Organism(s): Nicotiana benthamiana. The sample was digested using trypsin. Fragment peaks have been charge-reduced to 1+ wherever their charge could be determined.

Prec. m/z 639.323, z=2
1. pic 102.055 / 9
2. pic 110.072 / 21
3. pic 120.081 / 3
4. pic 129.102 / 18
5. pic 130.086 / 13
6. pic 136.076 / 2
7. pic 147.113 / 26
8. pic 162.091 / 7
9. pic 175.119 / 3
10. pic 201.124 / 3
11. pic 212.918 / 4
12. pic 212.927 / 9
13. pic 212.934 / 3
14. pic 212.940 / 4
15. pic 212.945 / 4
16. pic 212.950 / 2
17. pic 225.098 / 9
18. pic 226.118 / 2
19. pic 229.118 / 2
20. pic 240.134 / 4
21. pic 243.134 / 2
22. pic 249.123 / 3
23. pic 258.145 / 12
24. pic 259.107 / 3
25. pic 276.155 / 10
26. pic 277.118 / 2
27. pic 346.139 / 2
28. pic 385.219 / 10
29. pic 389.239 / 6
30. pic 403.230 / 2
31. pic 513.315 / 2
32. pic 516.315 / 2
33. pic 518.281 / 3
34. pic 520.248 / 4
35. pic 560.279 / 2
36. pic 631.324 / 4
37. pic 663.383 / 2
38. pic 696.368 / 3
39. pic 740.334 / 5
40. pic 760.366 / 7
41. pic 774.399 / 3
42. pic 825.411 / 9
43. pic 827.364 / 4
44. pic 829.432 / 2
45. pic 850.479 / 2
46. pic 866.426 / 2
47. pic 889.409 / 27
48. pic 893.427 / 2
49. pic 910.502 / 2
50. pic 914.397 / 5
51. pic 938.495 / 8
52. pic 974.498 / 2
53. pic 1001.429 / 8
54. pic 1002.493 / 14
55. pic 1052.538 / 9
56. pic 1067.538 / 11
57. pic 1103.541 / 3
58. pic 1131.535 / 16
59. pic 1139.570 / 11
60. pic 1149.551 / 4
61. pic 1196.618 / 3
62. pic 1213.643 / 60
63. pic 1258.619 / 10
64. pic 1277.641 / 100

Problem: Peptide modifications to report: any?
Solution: Yes, it is modified: oxidation on M4.

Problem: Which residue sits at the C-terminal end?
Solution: That is lysine (K).

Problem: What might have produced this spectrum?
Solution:
1. RIDM[Oxidation]VEELEK [0.99]

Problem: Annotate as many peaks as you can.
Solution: 147.113 [y1 +K], 276.155 [y2 +E], 389.239 [y3 +L], 518.281 [y4 +E], 893.427 [y7 +M[Oxidation]VE], 385.219 [b3 +RID], 631.324 [b5 +M[Oxidation]V], 760.366 [b6 +E], 889.409 [b7 +E], 1002.493 [b8 +L], 1131.535 [b9 +E], 129.102 [y1-H2O], 130.086 [y1-NH3], 258.145 [y2-H2O], 829.432 [y7-CH4SO], 696.368 [b6-CH4SO], 825.411 [b7-CH4SO], 938.495 [b8-CH4SO], 1067.538 [b9-CH4SO], 974.498 [a8], 1103.541 [a9], 1277.641 [prec], 102.055 [E immonium]